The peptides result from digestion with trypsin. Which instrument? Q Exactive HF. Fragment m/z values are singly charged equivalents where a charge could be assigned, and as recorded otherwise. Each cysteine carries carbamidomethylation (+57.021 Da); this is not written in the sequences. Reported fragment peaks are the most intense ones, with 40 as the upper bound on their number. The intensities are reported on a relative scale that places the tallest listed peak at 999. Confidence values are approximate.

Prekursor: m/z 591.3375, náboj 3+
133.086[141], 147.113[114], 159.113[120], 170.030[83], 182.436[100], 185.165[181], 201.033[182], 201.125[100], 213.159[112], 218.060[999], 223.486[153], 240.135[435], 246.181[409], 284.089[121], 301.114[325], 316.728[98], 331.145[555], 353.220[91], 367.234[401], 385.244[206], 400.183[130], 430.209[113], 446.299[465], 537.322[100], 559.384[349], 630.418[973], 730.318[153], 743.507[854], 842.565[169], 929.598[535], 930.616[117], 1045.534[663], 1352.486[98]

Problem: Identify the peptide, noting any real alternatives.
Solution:
1. GCIVGQDLSVLALSIVK, probability 99%

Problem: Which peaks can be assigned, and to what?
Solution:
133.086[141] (?), 147.113[114] (y1), 159.113[120] (?), 170.030[83] (?), 182.436[100] (?), 185.165[181] (int. IV-28), 201.033[182] (?), 201.125[100] (int. LS), 213.159[112] (int. IV), 218.060[999] (b2), 223.486[153] (?), 240.135[435] (?), 246.181[409] (y2), 284.089[121] (?), 301.114[325] (int. GQD), 316.728[98] (?), 331.145[555] (b3), 353.220[91] (?), 367.234[401] (?), 385.244[206] (int. LALS), 400.183[130] (int. VGQD), 430.209[113] (b4), 446.299[465] (y4), 537.322[100] (?), 559.384[349] (y5), 630.418[973] (y6), 730.318[153] (b7), 743.507[854] (y7), 842.565[169] (y8), 929.598[535] (y9), 930.616[117] (?), 1045.534[663] (?), 1352.486[98] (?)

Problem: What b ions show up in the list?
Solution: b2, b3, b4 and b7.